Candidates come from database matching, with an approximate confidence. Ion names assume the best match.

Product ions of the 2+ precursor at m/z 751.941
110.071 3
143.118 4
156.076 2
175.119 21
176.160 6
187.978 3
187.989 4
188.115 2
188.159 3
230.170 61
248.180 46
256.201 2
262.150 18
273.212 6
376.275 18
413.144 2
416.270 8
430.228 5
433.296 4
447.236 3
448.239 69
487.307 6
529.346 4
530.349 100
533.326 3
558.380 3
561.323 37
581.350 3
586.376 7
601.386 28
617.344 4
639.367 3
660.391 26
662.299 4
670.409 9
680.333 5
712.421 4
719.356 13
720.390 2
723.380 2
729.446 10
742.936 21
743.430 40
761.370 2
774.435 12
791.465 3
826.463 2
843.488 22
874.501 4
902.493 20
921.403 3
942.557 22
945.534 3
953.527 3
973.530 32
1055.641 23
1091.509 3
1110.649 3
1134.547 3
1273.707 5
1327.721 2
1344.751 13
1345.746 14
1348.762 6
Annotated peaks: y(1)+ 376.28 | y(2)+ 433.30 | y(3)+ 530.35 | y(4)+ 601.39 | y(5)+ 729.45 | y(6)+ 843.49 | y(7)+ 942.56 | y(8)+ 1055.64 | b(1)+ 448.24 | b(2)+ 561.32 | b(3)+ 660.39 | b(4)+ 774.44 | b(5)+ 902.49 | b(6)+ 973.53 | y(2)-NH3+ 416.27 | y(5)-NH3+ 712.42 | y(6)-NH3+ 826.46 | a(2)+ 533.33 | a(5)+ 874.50 | a(6)+ 945.53 | p-H2O++ 742.94 | p-NH3++ 743.43 | whole tag 230.17
ID: (tmt)-W(diox)IVNQAPGK(tmt)
Certainty: probable
Theoretical neutral mass: 1501.8659 Da | Cleavages seen: 8 of 8 | Species: Oceanidesulfovibrio marinus

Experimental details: Organism of origin: Oceanidesulfovibrio marinus. Sample details: run type: fraction series; strain: CS1; material: cells. The proteins underwent trypsin digestion. For these measurements the instrument was Q Exactive Plus and fragmentation was done by HCD.